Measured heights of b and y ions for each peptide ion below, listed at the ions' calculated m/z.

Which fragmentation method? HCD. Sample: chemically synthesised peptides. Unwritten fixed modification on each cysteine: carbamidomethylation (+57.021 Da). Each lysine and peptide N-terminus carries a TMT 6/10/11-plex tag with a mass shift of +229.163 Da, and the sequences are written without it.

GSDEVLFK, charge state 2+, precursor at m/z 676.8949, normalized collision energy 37
287.192 14 b1
374.224 10 b2
376.276 63 y1
489.251 97 b3
523.344 59 y2
618.293 100 b4
636.428 45 y3
717.362 82 b5
735.497 21 y4
830.446 63 b6
864.539 30 y5
977.514 24 b7
979.566 7 y6
1066.598 5 y7

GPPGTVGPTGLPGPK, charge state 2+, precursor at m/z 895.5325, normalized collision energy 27
287.192 13 b1
376.276 1 y1
384.244 6 b2
473.328 13 y2
530.350 4 y3
538.319 3 b4
627.403 100 y4
639.366 10 b5
703.914 2 y13++
738.435 21 b6
740.487 3 y5
752.440 62 y14++
795.456 9 b7
797.508 6 y6
993.557 4 b9
995.609 6 y8
1050.578 6 b10
1052.630 14 y9
1151.699 3 y10
1163.662 34 b11
1317.736 2 b13
1406.820 2 y13
1503.873 1 y14

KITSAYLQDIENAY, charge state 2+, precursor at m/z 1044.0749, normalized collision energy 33
182.081 1 y1
253.118 2 y2
367.161 1 y3
587.428 4 b1
618.392 15 b7++
682.421 14 b8++
700.512 3 b2
739.935 100 b9++
796.477 15 b10++
801.560 2 b3
860.998 21 b11++
888.592 2 b4
918.019 11 b12++
953.538 8 b13++
959.629 6 b5
1122.692 8 b6
1235.776 6 b7
1363.835 3 b8
1478.862 4 b9
1591.946 1 b10